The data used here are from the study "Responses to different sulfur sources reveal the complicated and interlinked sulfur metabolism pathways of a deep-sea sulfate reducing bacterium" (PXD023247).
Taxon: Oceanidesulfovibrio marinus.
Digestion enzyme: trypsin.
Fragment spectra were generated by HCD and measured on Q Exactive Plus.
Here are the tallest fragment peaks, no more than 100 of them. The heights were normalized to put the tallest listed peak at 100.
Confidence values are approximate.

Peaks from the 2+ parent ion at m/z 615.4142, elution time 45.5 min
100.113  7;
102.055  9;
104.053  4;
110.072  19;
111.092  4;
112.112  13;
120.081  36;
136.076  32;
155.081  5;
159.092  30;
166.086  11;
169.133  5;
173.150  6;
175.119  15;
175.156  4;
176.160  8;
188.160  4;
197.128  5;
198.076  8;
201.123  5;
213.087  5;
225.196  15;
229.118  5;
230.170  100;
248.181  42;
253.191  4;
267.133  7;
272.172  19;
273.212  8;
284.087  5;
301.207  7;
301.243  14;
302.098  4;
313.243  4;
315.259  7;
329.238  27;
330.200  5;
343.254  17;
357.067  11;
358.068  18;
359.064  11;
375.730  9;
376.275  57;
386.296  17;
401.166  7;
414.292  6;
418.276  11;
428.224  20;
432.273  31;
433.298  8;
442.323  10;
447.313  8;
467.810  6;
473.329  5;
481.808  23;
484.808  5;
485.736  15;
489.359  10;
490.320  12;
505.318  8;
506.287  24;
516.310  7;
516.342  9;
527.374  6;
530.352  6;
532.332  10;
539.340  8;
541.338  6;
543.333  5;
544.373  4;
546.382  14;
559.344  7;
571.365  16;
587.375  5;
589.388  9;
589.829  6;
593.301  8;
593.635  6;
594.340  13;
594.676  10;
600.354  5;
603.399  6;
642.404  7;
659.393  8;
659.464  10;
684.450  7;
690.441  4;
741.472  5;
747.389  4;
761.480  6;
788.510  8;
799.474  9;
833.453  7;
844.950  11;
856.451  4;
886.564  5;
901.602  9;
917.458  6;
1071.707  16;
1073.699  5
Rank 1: [+229.1629]-VIELGLK[+229.1629]
Estimated confidence: 99%
Formula: C52[13C]8H106N10[15N]2O14
Calculated mass: 1228.8161 Da
Share of listed intensity explained: 25%
Bond coverage: 6 of 6
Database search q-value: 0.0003
Neutral mass: 1228.814 Da
Identified fragments: E immonium (102.055) | tag ion (230.170) | a1 (301.243) | b1 (329.238) | y1 (376.275) | b2 (442.323) | y2 (489.359) | y3 (546.382) | b3 (571.365) | y4 (659.464) | b4 (684.450) | b5 (741.472) | y5 (788.510)